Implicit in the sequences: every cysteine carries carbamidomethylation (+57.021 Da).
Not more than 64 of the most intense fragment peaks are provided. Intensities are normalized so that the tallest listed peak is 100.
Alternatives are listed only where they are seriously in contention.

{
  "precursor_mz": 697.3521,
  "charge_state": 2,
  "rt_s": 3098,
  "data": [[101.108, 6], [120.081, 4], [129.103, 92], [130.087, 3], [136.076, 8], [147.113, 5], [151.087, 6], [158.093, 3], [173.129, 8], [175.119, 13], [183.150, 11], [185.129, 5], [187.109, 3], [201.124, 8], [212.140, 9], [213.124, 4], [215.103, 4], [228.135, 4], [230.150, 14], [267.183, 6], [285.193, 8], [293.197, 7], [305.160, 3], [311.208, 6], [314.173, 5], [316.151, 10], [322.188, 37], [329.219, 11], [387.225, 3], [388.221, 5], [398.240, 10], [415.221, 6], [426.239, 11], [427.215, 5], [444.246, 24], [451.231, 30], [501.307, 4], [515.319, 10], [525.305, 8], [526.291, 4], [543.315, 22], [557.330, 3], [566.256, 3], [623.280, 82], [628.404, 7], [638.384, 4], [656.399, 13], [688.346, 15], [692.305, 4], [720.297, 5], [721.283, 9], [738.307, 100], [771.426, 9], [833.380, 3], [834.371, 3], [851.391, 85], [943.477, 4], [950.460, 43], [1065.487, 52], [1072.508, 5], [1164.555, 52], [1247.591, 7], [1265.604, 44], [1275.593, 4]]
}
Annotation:
- 101.108: a1
- 120.081: immonium F
- 158.093: y1-NH3
- 173.129: int. TV-CO
- 175.119: y1
- 187.109: int. VD-CO
- 201.124: int. TV
- 212.140: b2-H2O
- 213.124: b2-NH3
- 215.103: int. VD
- 230.150: b2
- 305.160: y2-NH3
- 311.208: b3-H2O
- 314.173: int. VDV
- 316.151: int. TVD
- 322.188: y2
- 329.219: b3
- 415.221: int. TVDV
- 426.239: b4-H2O
- 427.215: b4-NH3
- 444.246: b4
- 451.231: y3
- 515.319: a5
- 525.305: b5-H2O
- 526.291: b5-NH3
- 543.315: b5
- 566.256: y4
- 623.280: y5
- 628.404: a6
- 638.384: b6-H2O
- 656.399: b6
- 688.346: prec-H2O^2
- 720.297: y6-H2O
- 721.283: y6-NH3
- 738.307: y6
- 771.426: b7
- 833.380: y7-H2O
- 834.371: y7-NH3
- 851.391: y7
- 943.477: b9
- 950.460: y8
- 1065.487: y9
- 1072.508: b10
- 1164.555: y10
- 1247.591: y11-H2O
- 1265.604: y11
Best match: KTVDVLN(deam)GDEFR 0.99
Chemical formula: C60H96N16O22
Theoretical neutral mass: 1392.6885 Da
Precursor mass error: +0.8 ppm
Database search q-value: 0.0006
Protein match: Outer membrane protein (PBR_0332, D8DXY3)
Residues: 260-271

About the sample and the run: The sample comes from Segatella baroniae B14. Sample conditions: strain: B14; material: cells; medium: M2-B. The digest was prepared with trypsin. The measurements used Q Exactive HF as the mass spectrometer and HCD for fragmentation.